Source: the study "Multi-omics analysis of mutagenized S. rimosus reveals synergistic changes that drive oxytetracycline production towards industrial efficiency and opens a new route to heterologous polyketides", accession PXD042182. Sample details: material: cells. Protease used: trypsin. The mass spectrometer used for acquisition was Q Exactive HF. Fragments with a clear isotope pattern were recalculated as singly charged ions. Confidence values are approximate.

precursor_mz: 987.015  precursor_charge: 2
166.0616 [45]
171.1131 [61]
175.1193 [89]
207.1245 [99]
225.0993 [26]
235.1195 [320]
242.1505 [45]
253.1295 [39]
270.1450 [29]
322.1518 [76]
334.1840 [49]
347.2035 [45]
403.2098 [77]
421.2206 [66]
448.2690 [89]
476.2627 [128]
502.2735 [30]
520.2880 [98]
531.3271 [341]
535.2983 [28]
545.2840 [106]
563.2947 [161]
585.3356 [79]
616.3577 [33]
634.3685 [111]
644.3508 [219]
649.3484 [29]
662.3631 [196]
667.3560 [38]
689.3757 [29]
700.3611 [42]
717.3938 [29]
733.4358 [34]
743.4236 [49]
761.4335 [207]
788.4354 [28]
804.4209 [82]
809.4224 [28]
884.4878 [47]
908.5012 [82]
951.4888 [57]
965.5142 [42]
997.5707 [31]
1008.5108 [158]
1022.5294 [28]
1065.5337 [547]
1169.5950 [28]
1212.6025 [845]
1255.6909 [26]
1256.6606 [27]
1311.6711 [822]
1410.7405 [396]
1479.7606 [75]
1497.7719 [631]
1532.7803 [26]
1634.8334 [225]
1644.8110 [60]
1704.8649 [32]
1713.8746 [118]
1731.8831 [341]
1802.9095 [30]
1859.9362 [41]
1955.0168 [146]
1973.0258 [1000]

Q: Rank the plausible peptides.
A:
#1 LGAPHSVVFGGFSADALATR, probability 0.99

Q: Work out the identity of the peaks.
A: 1973.0258 prec, 1212.6025 y12, 1311.6711 y13, 1497.7719 y15, 1065.5337 y11, 1410.7405 y14, 531.3271 y5, 1731.8831 y17, 235.1195 internal PH, 1634.8334 y16, 644.3508 b7-H2O, 761.4335 b8, 662.3631 b7, 563.2947 b6, 1008.5108 y10, 476.2627 b5, 1713.8746 y17-H2O, 634.3685 a7, 545.2840 b6-H2O, 207.1245 internal PH-CO, 520.2880 internal PHSVV, 175.1193 y1, 448.2690 a5, 908.5012 b9, 804.4209 y8, 322.1518 internal PHS, 1479.7606 y15-H2O, 421.2206 internal PHSV, 171.1131 b2, 951.4888 y9, 743.4236 b8-H2O, 242.1505 b3, 347.2035 y3, 965.5142 b10, 700.3611 y7-NH3, 1859.9362 y19, 667.3560 internal PHSVVF, 733.4358 a8, 1802.9095 y18, 717.3938 y7, 535.2983 a6, 225.0993 internal HS

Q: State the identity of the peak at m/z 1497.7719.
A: The ion y15 accounts for m/z 1497.7719: the last 15 residues (SVVFGGFSADALATR), charge 1+.

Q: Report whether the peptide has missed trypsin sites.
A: Count: 0.

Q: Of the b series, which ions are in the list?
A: b2, b3, b5, b6, b7, b8, b9 and b10.